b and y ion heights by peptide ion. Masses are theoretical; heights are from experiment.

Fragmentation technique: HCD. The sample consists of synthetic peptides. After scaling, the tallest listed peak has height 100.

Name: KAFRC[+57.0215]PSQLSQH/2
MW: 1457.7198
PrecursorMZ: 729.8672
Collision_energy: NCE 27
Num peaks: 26
156.077 100 y1+
200.139 1 b2+
284.135 10 y2+
371.167 27 y3+
484.251 12 y4+
488.245 4 b8++
503.309 8 b4+
544.787 6 b9++
556.767 2 y9++
588.303 10 b10++
612.310 2 y5+
630.301 13 y10++
652.332 45 b11++
663.340 6 b5+
665.820 17 y11++
699.342 3 y6+
796.395 8 y7+
847.424 4 b7+
956.425 4 y8+
975.483 13 b8+
1088.567 21 b9+
1112.527 3 y9+
1175.599 15 b10+
1259.595 1 y10+
1303.658 36 b11+
1330.632 1 y11+

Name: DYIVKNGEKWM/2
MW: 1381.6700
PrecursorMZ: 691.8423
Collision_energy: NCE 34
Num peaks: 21
150.058 7 y1+
279.098 100 b2+
336.138 22 y2+
392.182 58 b3+
446.721 6 y7++
464.233 11 y3+
491.250 10 b4+
496.255 5 y8++
552.797 6 y9++
593.275 2 y4+
617.317 9 b10++
634.329 3 y10++
650.297 5 y5+
733.388 6 b6+
764.340 11 y6+
790.409 2 b7+
892.435 24 y7+
919.452 7 b8+
991.503 20 y8+
1047.547 9 b9+
1104.587 6 y9+

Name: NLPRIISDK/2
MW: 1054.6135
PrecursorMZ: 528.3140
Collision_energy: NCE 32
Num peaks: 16
147.113 30 y1+
228.134 18 b2+
262.140 13 y2+
349.172 20 y3+
414.751 46 y7++
462.256 3 y4+
471.293 12 y8++
481.288 3 b4+
575.340 2 y5+
594.372 5 b5+
707.456 16 b6+
731.441 2 y6+
794.488 11 b7+
828.494 100 y7+
909.515 35 b8+
941.578 1 y8+

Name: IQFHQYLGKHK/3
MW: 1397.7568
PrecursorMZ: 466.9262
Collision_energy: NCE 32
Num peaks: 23
147.113 47 y1+
235.148 3 y4++
242.150 52 b2+
263.642 3 b4++
284.172 100 y2+
327.672 7 b5++
389.218 3 b3+
409.203 3 b6++
412.267 7 y3+
437.251 3 y7++
469.288 64 y4+
505.780 84 y8++
526.277 11 b4+
579.314 90 y9++
582.372 34 y5+
626.833 11 b10++
643.344 34 y10++
654.336 11 b5+
745.436 56 y6+
817.399 15 b6+
873.494 44 y7+
930.483 3 b7+
1010.553 18 y8+

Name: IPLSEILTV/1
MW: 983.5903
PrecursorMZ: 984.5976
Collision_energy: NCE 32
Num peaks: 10
211.144 21 b2+
219.134 3 y2+
324.228 9 b3+
332.218 1 y3+
411.260 10 b4+
540.303 100 b5+
653.387 73 b6+
766.471 13 b7+
867.519 3 b8+
871.513 3 y8+

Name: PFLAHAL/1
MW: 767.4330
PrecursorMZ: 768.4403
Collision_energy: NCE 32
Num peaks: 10
132.102 3 y1+
245.128 46 b2+
340.198 100 y3+
358.213 53 b3+
411.235 36 y4+
429.250 42 b4+
524.319 14 y5+
566.309 72 b5+
637.346 74 b6+
671.388 6 y6+

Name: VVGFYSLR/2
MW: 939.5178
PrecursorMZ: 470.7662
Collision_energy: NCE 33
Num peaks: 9
175.119 8 y1+
199.144 12 b2+
256.166 3 b3+
288.203 2 y2+
375.235 5 y3+
538.298 13 y4+
685.367 6 y5+
742.388 100 y6+
841.457 15 y7+